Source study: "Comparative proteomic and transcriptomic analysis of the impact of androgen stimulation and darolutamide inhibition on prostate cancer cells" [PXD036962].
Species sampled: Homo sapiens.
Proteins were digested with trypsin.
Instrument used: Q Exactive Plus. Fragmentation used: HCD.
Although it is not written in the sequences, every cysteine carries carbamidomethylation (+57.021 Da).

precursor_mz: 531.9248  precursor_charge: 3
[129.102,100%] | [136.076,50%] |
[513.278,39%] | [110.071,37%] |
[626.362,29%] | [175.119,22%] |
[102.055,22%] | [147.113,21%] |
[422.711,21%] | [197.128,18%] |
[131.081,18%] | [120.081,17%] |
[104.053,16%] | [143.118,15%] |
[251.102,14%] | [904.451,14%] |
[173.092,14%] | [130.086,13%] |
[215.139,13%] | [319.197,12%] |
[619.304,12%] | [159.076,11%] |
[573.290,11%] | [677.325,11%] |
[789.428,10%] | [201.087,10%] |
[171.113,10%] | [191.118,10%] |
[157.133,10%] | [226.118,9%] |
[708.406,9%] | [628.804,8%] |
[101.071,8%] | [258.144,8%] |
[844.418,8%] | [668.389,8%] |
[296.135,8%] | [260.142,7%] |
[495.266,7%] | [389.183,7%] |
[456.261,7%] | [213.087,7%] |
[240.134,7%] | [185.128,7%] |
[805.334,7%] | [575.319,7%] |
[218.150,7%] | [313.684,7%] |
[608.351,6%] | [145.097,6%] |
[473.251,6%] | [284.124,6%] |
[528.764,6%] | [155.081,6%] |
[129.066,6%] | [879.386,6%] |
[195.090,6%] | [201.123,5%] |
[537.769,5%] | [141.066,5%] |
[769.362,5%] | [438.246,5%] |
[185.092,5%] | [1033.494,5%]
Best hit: MKETAEN(deam)YLGHTAK, probability 99%
Molecular formula: C68H108N18O24S | Error: +1.3 ppm | Intensity explained: 53% | Cleavages seen: 11 of 13 | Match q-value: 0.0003 | Protein match: Stress-70 protein, mitochondrial (HSPA9, P38646) | Location: 174-187 | Taxon: Homo sapiens | Neutral mass: 1592.753 Da
Ions assigned:
y1 147.113
y2 218.150
y3 319.197
y4 456.261
y5 513.278
y6 626.362
y6 2+ 313.684
y7 789.428
y8 904.451
y9 1033.494
b2 260.142
b3 389.183
b7 805.334
y1-H2O 129.102
y1-NH3 130.086
y2-NH3 201.123
y4-H2O 438.246
y5-H2O 495.266
y6-H2O 608.351
int(GHT) 296.135
imm E 102.055
imm M 104.053
imm H 110.071
imm Y 136.076